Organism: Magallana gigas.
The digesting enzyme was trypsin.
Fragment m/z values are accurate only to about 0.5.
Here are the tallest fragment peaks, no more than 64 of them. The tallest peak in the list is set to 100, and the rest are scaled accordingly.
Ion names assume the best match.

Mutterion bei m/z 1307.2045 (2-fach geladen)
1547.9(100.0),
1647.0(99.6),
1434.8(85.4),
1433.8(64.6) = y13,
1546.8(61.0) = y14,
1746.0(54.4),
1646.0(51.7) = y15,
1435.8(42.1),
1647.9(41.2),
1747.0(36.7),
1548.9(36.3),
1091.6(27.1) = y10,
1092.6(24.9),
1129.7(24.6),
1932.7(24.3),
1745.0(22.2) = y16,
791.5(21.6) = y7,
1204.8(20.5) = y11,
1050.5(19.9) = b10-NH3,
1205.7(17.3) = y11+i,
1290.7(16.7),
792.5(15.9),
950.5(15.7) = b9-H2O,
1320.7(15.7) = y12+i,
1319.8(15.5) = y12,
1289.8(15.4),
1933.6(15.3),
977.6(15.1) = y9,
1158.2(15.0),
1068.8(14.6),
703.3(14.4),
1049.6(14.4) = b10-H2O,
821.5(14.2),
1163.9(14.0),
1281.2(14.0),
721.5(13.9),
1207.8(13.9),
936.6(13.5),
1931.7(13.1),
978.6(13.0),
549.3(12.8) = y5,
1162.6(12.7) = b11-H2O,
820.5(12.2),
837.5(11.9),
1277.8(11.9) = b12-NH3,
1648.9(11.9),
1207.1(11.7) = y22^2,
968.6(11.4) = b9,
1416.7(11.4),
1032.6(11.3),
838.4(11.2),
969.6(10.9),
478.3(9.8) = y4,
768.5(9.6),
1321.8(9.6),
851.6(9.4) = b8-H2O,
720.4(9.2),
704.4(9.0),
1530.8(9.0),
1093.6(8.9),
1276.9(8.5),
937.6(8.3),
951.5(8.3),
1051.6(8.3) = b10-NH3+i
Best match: LSVGPQTWVVLNDINSVLEAMVTK [near certain, 99%]
Matched intensity: 33%
Backbone bonds with an ion: 12 of 23
Residues the ladder does not order: L1-S2, V3-W8, S16-V17, L18-E19, M21-K24